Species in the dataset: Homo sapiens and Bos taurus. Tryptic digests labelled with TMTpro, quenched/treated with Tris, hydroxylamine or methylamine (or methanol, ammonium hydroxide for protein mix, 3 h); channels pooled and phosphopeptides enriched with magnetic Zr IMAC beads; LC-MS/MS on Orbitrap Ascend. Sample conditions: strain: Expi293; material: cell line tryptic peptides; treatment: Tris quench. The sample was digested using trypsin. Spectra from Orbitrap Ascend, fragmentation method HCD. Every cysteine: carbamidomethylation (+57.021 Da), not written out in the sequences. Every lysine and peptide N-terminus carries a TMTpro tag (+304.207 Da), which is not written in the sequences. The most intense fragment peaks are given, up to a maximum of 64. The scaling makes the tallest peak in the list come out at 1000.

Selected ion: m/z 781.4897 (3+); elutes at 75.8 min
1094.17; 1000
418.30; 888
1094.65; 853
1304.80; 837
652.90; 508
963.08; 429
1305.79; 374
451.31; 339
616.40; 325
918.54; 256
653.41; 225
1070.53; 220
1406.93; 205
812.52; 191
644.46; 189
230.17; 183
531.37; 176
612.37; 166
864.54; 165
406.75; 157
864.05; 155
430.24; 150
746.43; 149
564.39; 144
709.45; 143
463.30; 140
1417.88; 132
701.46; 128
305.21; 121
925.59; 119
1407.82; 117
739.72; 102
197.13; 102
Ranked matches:
1. LPTPVLLPYKPQVIR	90%
Modified residues: only the fixed ones
Chemical formula: C100[13C]14H190N22[15N]4O25
Calculated mass: 2341.4747 Da
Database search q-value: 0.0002
Order not shown by the fragments: P2-T3, P4-V5, P8-R15
Fragment ions: y8 at 1304.80 | y8++ at 652.90 | y9 at 1417.88 | y9++ at 709.45 | y12++ at 864.05 | y14++ at 963.08 | b1 at 418.30 | b3 at 616.40 | b5 at 812.52 | b6 at 925.59 | PYKPQ internal at 918.54 | intact tag at 305.21